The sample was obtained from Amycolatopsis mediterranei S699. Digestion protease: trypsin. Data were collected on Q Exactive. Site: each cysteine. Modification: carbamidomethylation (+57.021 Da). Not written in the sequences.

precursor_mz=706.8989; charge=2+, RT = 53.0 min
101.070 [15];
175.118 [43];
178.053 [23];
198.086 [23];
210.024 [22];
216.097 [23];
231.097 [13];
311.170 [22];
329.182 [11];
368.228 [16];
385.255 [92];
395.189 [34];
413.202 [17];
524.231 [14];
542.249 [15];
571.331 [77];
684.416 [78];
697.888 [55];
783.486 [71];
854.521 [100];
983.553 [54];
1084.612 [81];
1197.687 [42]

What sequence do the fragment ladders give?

The precursor ion at m/z 706.8989 carries charge 2+, so its neutral mass is 1411.783 Da.

From the C-terminus, the y series, with water plus one proton (19.018) as its origin:
y1 175.118: +156.100 = R
y3 385.255: +210.137 = possibly L/I + P (order not shown)
y4 571.331: +186.076 = W
y5 684.416: +113.085 = L/I
y6 783.486: +99.070 = V
y7 854.521: +71.035 = A
y8 983.553: +129.032 = E
y9 1084.612: +101.059 = T
y10 1197.687: +113.075 = L/I
From the last y ion to the intact peptide (MH+): 215.10 = possibly N + T, or Q + S (order not shown)

The b series goes from the N-terminus, and its starting value is a proton (1.007):
b2 216.097: +215.090 = possibly N + T, or Q + S (order not shown)
b3 329.182: +113.085 = L/I

Reading, N- to C-terminus: {215.090}LTEAVLW{210.137}R (unresolved stretches are given as masses). Leu and Ile weigh the same, so both are written L.

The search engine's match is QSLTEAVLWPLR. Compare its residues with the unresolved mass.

215.090 = QS (calculated 215.091)
210.137 = PL (calculated 210.137)
The whole peptide comes to 1411.782 Da, against 1411.783 measured.

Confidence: confident
Matched peaks:
- 101.070: a1
- 175.118: y1
- 198.086: b2-H2O
- 216.097: b2
- 231.097: internal TE
- 311.170: b3-H2O
- 329.182: b3
- 368.228: y3-NH3
- 385.255: y3
- 413.202: b4-NH3
- 542.249: b5-NH3
- 571.331: y4
- 684.416: y5
- 697.888: parent-H2O^2
- 783.486: y6
- 854.521: y7
- 983.553: y8
- 1084.612: y9
- 1197.687: y10